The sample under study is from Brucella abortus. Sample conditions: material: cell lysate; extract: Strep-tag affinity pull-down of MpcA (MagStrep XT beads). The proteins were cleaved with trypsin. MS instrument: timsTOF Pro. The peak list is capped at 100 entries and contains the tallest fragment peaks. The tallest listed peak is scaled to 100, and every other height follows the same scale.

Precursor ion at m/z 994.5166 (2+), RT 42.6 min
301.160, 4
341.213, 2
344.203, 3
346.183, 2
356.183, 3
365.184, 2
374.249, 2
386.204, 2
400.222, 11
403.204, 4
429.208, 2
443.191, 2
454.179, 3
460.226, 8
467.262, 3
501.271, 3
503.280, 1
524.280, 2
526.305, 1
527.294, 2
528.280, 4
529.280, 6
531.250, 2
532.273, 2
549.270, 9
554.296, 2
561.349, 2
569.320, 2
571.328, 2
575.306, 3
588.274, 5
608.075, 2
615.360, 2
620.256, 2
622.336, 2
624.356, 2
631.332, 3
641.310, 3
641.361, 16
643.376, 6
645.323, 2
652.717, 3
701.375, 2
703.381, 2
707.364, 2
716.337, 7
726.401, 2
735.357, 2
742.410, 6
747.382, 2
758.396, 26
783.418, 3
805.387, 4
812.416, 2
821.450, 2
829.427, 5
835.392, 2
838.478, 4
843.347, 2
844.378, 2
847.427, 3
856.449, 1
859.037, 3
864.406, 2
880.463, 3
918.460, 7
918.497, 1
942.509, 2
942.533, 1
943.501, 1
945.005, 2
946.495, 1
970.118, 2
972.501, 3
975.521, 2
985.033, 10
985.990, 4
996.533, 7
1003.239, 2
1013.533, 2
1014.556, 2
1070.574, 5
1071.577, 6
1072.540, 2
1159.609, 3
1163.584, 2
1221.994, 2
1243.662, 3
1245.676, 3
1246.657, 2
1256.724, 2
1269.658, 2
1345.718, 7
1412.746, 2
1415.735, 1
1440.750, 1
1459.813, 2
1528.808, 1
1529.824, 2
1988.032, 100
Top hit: TAGYGVGGAALGALAGGAIGGNGR (prob. 99%)
Modifications: none
Molecular formula: C84H138N28O28
Precursor error: -2.5 ppm
Intensity explained: 50%
Backbone bonds with an ion: 12 of 23
Source protein: Lipoprotein, hypothetical (BruAb1_1740, Q57BC6)
Position in protein: 28-51
Species: Brucella abortus
Order not shown by the fragments: T1-V6, G7-A10, G17-A18, N22-R24
Annotated peaks:
346.183 y3
403.204 y4
460.226 y5
701.375 y8
758.396 y9
829.427 y10
942.509 y11
1013.533 y12
1070.574 y13
549.270 b6
805.387 b10
918.460 b11
1159.609 b14
1415.735 b18
1528.808 b19
812.416 y10-NH3
996.533 y12-NH3
531.250 b6-H2O
588.274 b7-H2O
716.337 b9-H2O
1269.658 b16-H2O
985.990 prec-NH3++
1988.032 prec
1071.577 y13 13C
1529.824 b19 13C
Apparently also in the isolation window: ATQVQITPETLNNPALFK (2+, m/z 993.04): b4 400.222, b5 528.280, b6 641.361, b7 742.410, y11 1243.662